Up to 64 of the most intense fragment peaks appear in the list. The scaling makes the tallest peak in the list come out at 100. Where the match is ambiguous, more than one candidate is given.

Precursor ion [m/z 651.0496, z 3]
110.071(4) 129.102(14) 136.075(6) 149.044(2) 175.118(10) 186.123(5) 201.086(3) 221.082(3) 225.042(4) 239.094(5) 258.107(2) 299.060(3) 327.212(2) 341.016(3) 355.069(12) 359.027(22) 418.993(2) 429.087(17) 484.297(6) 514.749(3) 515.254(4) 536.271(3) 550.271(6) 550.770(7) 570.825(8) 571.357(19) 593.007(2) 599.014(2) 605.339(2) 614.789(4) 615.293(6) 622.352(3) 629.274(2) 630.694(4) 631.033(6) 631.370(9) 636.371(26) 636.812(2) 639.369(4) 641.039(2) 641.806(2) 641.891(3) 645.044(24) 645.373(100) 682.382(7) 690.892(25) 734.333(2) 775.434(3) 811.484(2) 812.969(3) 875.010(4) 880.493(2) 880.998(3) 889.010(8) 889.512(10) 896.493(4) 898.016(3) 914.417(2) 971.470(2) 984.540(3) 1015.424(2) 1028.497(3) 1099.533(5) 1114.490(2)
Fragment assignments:
175.118  y1
571.357  y5
984.540  y9
570.825  y10(2+)
812.969  y15(2+)
327.212  b3
811.484  b8
484.297  b9(2+)
690.892  b13(2+)
889.010  b17(2+)
682.382  b13-NH3(2+)
775.434  b15-NH3(2+)
880.493  b17-NH3(2+)
645.044  parent-H2O(3+)
645.373  parent-NH3(3+)
880.998  b17-NH3(2+) isotope
889.512  b17(2+) isotope
What it could be:
* IGRAGTVRRQAVDVSPLR 90%
Theoretical neutral mass: 1950.1235 Da
Error: +1.8 ppm
Share of listed intensity explained: 50%
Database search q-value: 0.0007

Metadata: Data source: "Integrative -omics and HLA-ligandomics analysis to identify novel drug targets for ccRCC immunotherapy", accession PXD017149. The sample originates from Homo sapiens. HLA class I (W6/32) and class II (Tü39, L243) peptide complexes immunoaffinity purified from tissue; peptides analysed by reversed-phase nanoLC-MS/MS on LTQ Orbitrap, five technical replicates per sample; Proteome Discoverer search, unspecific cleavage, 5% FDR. Experimental condition: material: tumor tissue; clinical group: clear cell renal cell carcinoma; extract: HLA class II peptides (Tü39 and L243 immunoprecipitation). These are peptides measured without any protease digest. Precursors were fragmented using HCD; instrument: LTQ Orbitrap.